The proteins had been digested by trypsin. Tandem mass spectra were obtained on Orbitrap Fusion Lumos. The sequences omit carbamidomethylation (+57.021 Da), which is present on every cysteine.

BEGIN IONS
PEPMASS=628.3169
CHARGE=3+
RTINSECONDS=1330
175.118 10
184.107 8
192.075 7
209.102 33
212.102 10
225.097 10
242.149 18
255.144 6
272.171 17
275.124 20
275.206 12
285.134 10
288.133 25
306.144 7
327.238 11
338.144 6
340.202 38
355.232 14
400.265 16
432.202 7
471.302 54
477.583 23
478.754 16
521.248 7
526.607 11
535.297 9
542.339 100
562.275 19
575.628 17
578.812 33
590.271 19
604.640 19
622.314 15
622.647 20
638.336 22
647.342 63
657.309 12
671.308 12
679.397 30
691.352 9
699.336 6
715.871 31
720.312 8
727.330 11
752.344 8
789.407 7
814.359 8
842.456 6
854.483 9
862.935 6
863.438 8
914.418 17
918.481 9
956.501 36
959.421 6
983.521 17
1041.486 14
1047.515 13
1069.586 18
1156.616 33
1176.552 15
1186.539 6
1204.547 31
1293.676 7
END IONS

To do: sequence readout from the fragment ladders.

Precursor record: m/z 628.3169 | charge 3+ | neutral mass 1881.929 Da.

With water plus a proton (19.018) as the starting point, the y ladder from the C-terminus reads:
y1 175.118: +156.100 = R
y2 272.171: +97.053 = P
y3 400.265: +128.094 = K
y4 471.302: +71.037 = A
y5 542.339: +71.037 = A
y6 679.397: +137.058 = H
y7 842.456: +163.059 = Y
y? 956.501: +114.045 = a gap consistent with N, or G + G
y? 1069.586: +113.085 = L/I
y? 1156.616: +87.030 = S
y? 1293.676: +137.060 = H
Going from the last y ion to the whole peptide (MH+): 589.26 = a stretch of undetermined residues

Stepping through the b ions from the N-terminus, beginning from a proton (1.007):
b? 306.144: +305.137 = a stretch of undetermined residues
b? 590.271: +284.127 = a gap (could be F + H, in either order)
b? 727.330: +137.059 = H
b? 814.359: +87.029 = S
b? 1041.486: +227.127 = a gap (could be A + R, or L/I + N, or Q + V, in either order)
b? 1204.547: +163.061 = Y

Together the steps give [305.137][284.127]HSL[114.045]YHAAKPR, with each open stretch written as its mass. Mass does not tell L from I, so L stands for either.

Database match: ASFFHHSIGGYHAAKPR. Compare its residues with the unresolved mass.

- ASF: calculated 305.138, observed 305.137
- FH: calculated 284.127, observed 284.127
- GG: calculated 114.043, observed 114.045
Peptide mass: 1881.939 Da (calculated).

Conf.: very high, 99%
Identified fragments: y1 = 175.118 | y2 = 272.171 | y3 = 400.265 | y4 = 471.302 | y5 = 542.339 | y6 = 679.397 | y6^2 = 340.202 | y7 = 842.456 | y9 = 956.501 | y9^2 = 478.754 | y10 = 1069.586 | y10^2 = 535.297 | y11 = 1156.616 | y11^2 = 578.812 | y12 = 1293.676 | y12^2 = 647.342 | y13^2 = 715.871 | y14^2 = 789.407 | y14^3 = 526.607 | y15^2 = 862.935 | y15^3 = 575.628 | y16^3 = 604.640 | b3 = 306.144 | b5 = 590.271 | b6 = 727.330 | b7 = 814.359 | b10 = 1041.486 | b10^2 = 521.248 | b11 = 1204.547 | b12^2 = 671.308 | y2-NH3 = 255.144 | y12-H2O^2 = 638.336 | b3-H2O = 288.133 | b11-H2O = 1186.539 | a5 = 562.275 | a6 = 699.336 | a11 = 1176.552 | prec-H2O^3 = 622.314 | prec-NH3^3 = 622.647 | int. HA = 209.102 | int. HS = 225.097 | int. HH = 275.124 | int. FH = 285.134 | int. FFH = 432.202 | y15^2+i = 863.438